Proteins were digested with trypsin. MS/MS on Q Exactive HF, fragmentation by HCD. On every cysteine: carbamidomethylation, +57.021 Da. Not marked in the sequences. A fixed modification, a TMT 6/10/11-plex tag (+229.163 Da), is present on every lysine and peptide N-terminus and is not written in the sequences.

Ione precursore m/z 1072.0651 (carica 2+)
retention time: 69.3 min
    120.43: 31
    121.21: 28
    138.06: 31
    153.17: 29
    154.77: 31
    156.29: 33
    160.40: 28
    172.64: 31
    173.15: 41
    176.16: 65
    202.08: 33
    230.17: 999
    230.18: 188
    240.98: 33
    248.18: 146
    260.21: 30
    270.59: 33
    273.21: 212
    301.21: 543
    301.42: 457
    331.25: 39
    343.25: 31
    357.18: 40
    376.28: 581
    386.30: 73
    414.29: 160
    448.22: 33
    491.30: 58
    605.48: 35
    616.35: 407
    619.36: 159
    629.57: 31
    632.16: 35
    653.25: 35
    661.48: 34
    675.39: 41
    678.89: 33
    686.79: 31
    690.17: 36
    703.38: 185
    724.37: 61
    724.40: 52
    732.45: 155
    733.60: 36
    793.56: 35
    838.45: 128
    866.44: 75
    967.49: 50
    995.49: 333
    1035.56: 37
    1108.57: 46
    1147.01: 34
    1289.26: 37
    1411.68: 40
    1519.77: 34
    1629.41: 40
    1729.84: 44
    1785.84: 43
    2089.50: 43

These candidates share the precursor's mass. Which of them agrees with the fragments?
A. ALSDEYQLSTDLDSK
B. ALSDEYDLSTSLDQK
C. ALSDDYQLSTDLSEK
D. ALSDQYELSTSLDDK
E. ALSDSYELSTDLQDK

Candidate E, ALSDSYELSTDLQDK.

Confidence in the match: confident, 99%
Labelled peaks:
mz,ion
230.17,intact tag
376.28,y1
301.21,b1
616.35,b4
995.49,b7
273.21,a1
703.38,b5
414.29,b2
619.36,y3
732.45,y4
838.45,a6
866.44,b6
386.30,a2
491.30,y2
967.49,a7
1108.57,b8
1729.84,y13
675.39,a5
1411.68,b11
357.18,internal-DLQ
1035.56,y7